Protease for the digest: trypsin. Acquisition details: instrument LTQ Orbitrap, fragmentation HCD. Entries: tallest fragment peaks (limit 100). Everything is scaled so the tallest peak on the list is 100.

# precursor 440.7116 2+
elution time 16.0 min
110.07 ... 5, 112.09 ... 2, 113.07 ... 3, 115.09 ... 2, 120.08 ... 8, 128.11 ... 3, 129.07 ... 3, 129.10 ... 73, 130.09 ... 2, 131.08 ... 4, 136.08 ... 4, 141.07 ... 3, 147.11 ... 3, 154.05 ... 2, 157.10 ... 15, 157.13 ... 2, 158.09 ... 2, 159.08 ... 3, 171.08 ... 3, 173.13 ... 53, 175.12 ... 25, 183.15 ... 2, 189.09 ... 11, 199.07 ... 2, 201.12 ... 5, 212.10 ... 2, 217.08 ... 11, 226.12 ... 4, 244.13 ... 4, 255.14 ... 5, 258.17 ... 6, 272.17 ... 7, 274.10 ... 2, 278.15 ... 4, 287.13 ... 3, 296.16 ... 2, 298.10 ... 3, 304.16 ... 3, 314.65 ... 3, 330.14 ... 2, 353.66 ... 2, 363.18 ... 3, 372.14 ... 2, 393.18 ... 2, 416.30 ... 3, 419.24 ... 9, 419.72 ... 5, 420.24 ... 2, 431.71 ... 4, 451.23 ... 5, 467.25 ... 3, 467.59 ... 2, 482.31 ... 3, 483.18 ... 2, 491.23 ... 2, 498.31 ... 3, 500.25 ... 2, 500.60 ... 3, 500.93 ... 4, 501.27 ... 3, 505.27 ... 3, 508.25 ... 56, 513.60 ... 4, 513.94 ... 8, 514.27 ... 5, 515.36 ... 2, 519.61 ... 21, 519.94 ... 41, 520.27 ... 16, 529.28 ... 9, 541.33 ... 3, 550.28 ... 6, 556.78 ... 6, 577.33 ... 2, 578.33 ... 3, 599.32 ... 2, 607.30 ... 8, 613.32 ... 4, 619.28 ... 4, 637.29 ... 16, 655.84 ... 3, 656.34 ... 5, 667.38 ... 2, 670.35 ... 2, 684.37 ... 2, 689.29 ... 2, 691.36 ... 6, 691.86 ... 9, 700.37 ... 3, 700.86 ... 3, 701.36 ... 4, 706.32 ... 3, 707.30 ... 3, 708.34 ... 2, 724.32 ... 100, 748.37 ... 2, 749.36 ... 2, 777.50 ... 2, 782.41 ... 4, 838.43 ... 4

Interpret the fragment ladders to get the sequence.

The 2+ precursor at m/z 440.7116 corresponds to a neutral mass of 879.409 Da.

For the y series, read from the C-terminus and start from water plus a proton (19.018):
y1 175.12: +156.10 = R
y2 304.16: +129.04 = E
y3 451.23: +147.07 = F
y4 508.25: +57.02 = G
y5 637.29: +129.04 = E
y6 724.32: +87.03 = S
What is left from the last y ion to MH+: 156.10 = possibly R, or G + V (order not shown)

b series, N-terminal residue first, counted from a proton (1.007):
b 157.10: +156.09 = possibly R, or G + V (order not shown)
b 244.13: +87.03 = S

Partial sequence: <156.09>SEGFER.

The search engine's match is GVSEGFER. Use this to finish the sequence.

156.09: GV, 156.090 by calculation
Peptide mass: 879.409 Da (calculated).

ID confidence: very strong
Fragment assignments: 112.09 [imm(R-NH3)] | 120.08 [imm(F)] | 129.10 [a2] | 157.10 [b2] | 158.09 [y1-NH3] | 175.12 [y1] | 189.09 [int SE-CO] | 199.07 [int SE-H2O] | 217.08 [int SE] | 226.12 [b3-H2O] | 244.13 [b3] | 274.10 [int SEG] | 287.13 [y2-NH3] | 304.16 [y2] | 353.66 [y6-H2O^2] | 431.71 [prec-H2O^2] | 451.23 [y3] | 491.23 [y4-NH3] | 508.25 [y4] | 619.28 [y5-H2O] | 637.29 [y5] | 707.30 [y6-NH3] | 724.32 [y6]